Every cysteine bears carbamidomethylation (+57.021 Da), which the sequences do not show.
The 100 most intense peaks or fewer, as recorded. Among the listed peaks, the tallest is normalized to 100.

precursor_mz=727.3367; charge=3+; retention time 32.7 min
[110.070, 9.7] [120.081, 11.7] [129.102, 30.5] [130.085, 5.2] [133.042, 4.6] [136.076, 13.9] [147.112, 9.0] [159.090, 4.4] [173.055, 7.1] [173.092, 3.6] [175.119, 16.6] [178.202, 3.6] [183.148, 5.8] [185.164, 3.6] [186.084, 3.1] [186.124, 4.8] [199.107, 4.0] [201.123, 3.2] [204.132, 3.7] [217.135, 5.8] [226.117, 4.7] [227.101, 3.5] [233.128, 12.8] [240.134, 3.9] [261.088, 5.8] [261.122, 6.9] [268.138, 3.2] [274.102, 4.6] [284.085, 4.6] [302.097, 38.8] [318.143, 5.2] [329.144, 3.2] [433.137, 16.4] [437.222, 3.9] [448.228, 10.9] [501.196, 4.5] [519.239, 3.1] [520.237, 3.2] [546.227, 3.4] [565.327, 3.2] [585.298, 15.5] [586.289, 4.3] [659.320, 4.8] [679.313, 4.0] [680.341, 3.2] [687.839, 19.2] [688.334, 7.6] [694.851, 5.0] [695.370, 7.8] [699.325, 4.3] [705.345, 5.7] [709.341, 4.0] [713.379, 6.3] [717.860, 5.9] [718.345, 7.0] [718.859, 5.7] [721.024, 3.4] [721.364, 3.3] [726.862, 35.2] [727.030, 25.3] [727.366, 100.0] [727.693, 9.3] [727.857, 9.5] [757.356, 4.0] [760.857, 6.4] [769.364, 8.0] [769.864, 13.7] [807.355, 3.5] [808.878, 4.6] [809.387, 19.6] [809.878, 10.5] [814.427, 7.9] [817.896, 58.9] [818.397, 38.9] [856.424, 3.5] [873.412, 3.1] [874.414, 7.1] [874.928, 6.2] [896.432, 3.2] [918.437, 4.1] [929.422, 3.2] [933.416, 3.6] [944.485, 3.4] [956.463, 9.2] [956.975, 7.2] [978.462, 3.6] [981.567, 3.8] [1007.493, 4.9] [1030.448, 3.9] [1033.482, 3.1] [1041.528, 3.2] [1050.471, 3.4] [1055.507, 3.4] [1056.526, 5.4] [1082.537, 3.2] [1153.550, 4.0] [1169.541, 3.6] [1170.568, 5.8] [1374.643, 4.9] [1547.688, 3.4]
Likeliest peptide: DGEMIPYGFNNQTKHCLR
ID confidence: 0.99
Calculated mass: 2178.9939 Da; Intensity explained: 47%; Neutral mass: 2178.988 Da; Residues the ladder does not order: D1-G2, N11-Q12, C16-L17
Identified fragments: 110.070 -> immonium H, 120.081 -> immonium F, 133.042 -> immonium C(cam), 136.076 -> immonium Y, 173.055 -> b2, 175.119 -> y1, 233.128 -> PY-CO internal, 261.088 -> EM internal, 261.122 -> PY internal, 274.102 -> a3, 284.085 -> b3-H2O, 302.097 -> b3, 318.143 -> PYG internal, 433.137 -> b4, 448.228 -> y3, 546.227 -> b5, 585.298 -> y4, 659.320 -> y10++, 679.313 -> y11-NH3++, 687.839 -> y11++, 688.334 -> y11++ M+1, 713.379 -> y5, 760.857 -> y12-NH3++, 769.364 -> y12++, 769.864 -> y12++ M+1, 808.878 -> y13-H2O++, 809.387 -> y13-NH3++, 814.427 -> y6, 817.896 -> y13++, 818.397 -> y13++ M+1, 874.414 -> y14++, 1056.526 -> y8, 1153.550 -> y9-NH3, 1170.568 -> y9, 1374.643 -> y11

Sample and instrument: The sample: run type: standard. Peptides were fragmented with HCD. Origin: chemical peptide synthesis.